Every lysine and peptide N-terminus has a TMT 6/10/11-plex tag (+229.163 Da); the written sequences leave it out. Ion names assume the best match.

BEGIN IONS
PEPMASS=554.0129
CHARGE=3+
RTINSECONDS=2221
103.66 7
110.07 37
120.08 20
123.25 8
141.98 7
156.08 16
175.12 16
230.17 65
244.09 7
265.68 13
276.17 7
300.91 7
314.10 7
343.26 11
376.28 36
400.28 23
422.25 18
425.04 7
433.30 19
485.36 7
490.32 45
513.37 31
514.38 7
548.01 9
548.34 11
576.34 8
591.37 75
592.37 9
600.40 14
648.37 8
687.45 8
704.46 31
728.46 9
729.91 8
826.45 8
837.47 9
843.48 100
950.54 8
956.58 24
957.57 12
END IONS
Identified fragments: [(843.48, "b6"), (591.37, "y3"), (230.17, "whole tag"), (490.32, "y2"), (376.28, "y1"), (513.37, "b3"), (704.46, "y4"), (956.58, "b7"), (400.28, "b2"), (600.40, "b4"), (343.26, "b1"), (548.34, "parent-NH3^3"), (728.46, "b5"), (548.01, "parent-H2O^3"), (244.09, "int QD")]
Suggested sequence: LGLSQDILTNK [high]
Mods: only the fixed ones; Molecular formula: C68[13C]8H132N16[15N]2O22; Calculated monoisotopic mass: 1658.9973 Da; Mass error: +11.8 ppm; Bond coverage: 10 of 10

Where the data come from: Enzymatic digestion was performed using trypsin. Fragmented by HCD.